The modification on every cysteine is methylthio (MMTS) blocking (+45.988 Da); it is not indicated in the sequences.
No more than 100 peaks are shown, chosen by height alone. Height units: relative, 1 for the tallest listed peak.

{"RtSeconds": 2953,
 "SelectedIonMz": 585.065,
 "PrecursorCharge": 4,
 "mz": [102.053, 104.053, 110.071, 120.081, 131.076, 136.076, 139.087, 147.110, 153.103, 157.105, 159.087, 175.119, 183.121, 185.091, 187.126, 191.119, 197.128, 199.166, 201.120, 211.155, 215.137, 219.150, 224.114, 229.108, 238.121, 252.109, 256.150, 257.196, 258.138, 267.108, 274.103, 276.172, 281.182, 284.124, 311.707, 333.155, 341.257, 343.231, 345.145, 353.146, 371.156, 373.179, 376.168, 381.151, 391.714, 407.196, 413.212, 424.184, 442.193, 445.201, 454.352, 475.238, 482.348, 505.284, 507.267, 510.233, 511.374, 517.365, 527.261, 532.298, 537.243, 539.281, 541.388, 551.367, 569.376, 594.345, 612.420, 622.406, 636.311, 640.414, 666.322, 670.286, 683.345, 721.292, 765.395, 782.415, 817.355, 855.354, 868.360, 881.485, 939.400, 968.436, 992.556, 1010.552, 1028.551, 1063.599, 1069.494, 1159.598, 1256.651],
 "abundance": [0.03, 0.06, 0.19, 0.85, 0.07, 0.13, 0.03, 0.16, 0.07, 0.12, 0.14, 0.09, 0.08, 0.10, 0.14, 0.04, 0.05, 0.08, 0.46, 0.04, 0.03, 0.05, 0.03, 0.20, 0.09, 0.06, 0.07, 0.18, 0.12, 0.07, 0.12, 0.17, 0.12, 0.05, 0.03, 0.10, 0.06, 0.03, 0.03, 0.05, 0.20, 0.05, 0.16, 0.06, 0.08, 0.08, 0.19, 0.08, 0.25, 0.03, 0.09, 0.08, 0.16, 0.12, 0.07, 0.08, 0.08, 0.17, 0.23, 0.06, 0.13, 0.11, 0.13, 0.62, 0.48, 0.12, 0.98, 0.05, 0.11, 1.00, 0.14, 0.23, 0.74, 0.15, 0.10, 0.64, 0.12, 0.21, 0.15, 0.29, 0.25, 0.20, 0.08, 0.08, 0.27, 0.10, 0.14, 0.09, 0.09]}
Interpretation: RVIISAPSADAPMFVVGVNHEK [99%]
PTMs: none; Calculated monoisotopic mass: 2336.2311 Da; Matched intensity: 61%; Cleavages seen: 12 of 21; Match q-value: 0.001; Measured neutral mass: 2336.231 Da
Assignments: immonium M 104.053; immonium H 110.071; b2-17^2 120.081; internal PS 185.091; internal NH-28 224.114; internal NH 252.109; internal HE 267.108; internal SAD 274.103; internal DAP 284.124; b6-18^2 311.707; internal PSAD 371.156; internal PMF 376.168; internal NHE 381.151; y7^2 391.714; y3 413.212; internal PSADA 442.193; a4 454.352; internal PMFV 475.238; b4 482.348; y4-17 510.233; y4 527.261; b11-18^2 532.298; b5-18 551.367; b5 569.376; a6 612.420; b6-18 622.406; b6 640.414; y6-17 666.322; y6 683.345; y7-17 765.395; y7 782.415; y8 881.485; b10-18 992.556; b10 1010.552; y9 1028.551; b11-18 1063.599; y10 1159.598; y11 1256.651
Likely interfering peptide: VTLDDAFMEK/2 at m/z 584.78, with y3 407.196; y7 855.354; y8 968.436; y9 1069.494

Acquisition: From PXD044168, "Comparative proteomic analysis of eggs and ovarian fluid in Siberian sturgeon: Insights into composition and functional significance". Sampled organism(s): Acipenser baerii. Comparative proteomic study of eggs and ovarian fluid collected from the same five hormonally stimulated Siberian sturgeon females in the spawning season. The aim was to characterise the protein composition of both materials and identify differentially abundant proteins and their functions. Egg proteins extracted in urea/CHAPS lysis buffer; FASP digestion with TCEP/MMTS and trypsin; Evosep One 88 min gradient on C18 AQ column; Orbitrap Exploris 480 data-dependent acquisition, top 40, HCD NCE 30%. Peptides were produced with trypsin as the protease. Measurements were performed with Orbitrap Exploris 480 as the instrument.